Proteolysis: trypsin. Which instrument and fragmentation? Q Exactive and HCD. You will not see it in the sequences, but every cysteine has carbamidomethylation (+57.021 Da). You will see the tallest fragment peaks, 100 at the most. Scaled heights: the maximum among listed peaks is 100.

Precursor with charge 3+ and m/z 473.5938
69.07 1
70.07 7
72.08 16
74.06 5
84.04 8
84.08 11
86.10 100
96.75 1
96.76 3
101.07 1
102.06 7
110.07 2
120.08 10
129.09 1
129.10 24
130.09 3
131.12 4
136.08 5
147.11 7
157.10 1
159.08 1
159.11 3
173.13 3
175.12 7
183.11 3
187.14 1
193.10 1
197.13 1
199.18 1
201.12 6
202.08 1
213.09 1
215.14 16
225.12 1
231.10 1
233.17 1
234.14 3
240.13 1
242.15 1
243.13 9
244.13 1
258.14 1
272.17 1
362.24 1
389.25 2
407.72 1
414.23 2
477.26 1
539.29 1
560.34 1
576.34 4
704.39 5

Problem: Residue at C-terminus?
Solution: Lysine, written K.

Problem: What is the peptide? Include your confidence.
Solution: LEVGTETIVDKSK, very strong

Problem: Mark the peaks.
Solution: 147.11 is y(1) | 74.06 is y(1) 2+ | 234.14 is y(2) | 362.24 is y(3) | 477.26 is y(4) | 576.34 is y(5) | 539.29 is y(10) 2+ | 243.13 is b(2) | 129.10 is y(1)-H2O | 130.09 is y(1)-NH3 | 225.12 is b(2)-H2O | 215.14 is a(2) | 157.10 is int. VG | 159.08 is int. GT | 213.09 is int. TE-H2O | 231.10 is int. TE | 240.13 is int. VGT-H2O | 244.13 is int. DK | 258.14 is int. VGT | 72.08 is imm(V) | 84.04 is imm(E-H2O) | 84.08 is imm(K-NH3) | 86.10 is imm(L/I) | 102.06 is imm(E)

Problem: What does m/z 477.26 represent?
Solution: Assignment for m/z 477.26: y(4), i.e. the last 4 residues (DKSK), charge 1+.

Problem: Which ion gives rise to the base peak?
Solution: You are looking at imm(L/I) at m/z 86.10, which corresponds to the immonium ion of leucine or isoleucine.

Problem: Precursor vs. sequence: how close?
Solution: Theory gives m/z 473.5961; the error is then -4.8 ppm.